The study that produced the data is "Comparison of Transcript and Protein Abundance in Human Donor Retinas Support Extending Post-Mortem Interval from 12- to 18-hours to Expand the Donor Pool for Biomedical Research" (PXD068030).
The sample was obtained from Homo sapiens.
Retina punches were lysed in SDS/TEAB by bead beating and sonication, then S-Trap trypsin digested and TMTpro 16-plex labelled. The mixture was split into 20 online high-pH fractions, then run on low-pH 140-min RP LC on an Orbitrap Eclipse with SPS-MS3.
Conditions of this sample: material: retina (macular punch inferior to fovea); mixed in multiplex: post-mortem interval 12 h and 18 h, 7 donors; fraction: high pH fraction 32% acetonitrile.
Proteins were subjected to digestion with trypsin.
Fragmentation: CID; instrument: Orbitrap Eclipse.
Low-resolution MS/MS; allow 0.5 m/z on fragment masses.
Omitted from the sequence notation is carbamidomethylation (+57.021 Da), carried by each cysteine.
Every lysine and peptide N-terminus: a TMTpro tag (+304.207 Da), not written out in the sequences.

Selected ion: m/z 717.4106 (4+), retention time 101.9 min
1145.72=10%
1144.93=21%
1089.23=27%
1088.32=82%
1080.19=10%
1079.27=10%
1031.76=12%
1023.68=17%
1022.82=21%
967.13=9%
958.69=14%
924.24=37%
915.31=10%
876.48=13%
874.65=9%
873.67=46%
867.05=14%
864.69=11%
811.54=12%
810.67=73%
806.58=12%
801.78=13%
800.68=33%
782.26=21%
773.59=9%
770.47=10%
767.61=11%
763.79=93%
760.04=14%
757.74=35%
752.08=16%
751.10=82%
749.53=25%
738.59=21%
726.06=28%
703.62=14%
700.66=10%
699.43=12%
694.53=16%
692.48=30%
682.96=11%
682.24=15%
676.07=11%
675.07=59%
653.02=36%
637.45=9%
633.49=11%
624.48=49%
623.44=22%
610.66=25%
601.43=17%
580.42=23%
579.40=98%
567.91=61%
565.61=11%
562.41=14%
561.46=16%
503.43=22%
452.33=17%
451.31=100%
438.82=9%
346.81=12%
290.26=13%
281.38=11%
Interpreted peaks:
- 451.31: y1
- 579.40: y2
- 751.10: b11-H2O++
- 1088.32: y17++ or b17++
- 810.67: y12++
- 567.91: b7++
- 675.07: y9++
- 624.48: b8++
- 873.67: b13++
- 924.24: b14++
- 653.02: b9++
- 692.48: y3
- 580.42: y2 iso1
- 1144.93: b18++ or y18++
- 782.26: y11++
- 452.33: y1 iso1
- 694.53: b10-H2O++
- 561.46: y7++ or y2-H2O
- 703.62: b10++
- 760.04: b11++
- 958.69: b15-H2O++
- 867.05: y13++
- 876.48: b5
- 1031.76: b16++
- 346.81: y3++ or b3++
- 1079.27: b17-H2O++ or y17-H2O++
Putative IDs:
#1 CLNALEELGTLQVTSQILQK (0.99)
Modified residues: only the fixed ones
Formula: C113[13C]14H218N28[15N]4O39S
Theoretical neutral mass: 2865.6131 Da
Error: +0.1 ppm
Explained intensity: 59%
Source protein: Hepatoma-derived growth factor-related protein 2 (HDGFL2, Q7Z4V5)
Position in protein: 496-515
Neutral mass: 2865.613 Da
Order not shown by the fragments: C1-L5, Q12-V13, S15-Q16